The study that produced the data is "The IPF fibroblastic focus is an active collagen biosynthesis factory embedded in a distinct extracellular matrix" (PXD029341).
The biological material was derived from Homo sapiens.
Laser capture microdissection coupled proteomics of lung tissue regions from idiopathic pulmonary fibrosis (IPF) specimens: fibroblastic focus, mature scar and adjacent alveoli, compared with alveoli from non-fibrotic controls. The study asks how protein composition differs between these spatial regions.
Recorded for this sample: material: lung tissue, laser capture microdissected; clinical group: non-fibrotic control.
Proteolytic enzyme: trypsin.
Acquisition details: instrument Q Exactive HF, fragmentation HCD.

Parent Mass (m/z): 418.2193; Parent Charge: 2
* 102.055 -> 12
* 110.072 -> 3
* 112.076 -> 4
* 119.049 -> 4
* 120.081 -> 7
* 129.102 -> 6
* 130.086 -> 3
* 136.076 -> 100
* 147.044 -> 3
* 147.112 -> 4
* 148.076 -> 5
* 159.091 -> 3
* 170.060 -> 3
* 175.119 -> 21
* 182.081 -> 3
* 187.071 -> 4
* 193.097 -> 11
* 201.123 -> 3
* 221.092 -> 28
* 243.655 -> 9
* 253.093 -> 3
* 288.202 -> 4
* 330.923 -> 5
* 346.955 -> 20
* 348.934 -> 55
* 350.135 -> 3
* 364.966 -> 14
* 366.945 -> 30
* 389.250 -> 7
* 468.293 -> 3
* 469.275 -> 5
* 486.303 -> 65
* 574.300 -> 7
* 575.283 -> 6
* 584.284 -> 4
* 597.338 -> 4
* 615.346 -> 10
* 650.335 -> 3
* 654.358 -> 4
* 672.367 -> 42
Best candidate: YGEPTLR
Estimated confidence: high, 99%
Molecular formula: C37H58N10O12
Calculated monoisotopic mass: 834.4236 Da
Intensity explained: 63%
Cleavages seen: 6 of 6
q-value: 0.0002
Protein: 26S proteasome non-ATPase regulatory subunit 2 (PSMD2, Q13200)
Taxon: Homo sapiens
Stretches of unproven order: none
Peak identities: {"y1": 175.119, "y2": 288.202, "y3": 389.250, "y4": 486.303, "y4^2+": 243.655, "y5": 615.346, "y6": 672.367, "b2": 221.092, "b3": 350.135, "y4-H2O": 468.293, "y4-NH3": 469.275, "y5-H2O": 597.338, "y6-H2O": 654.358, "a2": 193.097, "GE internal": 187.071, "Imm-E": 102.055, "Imm-Y": 136.076}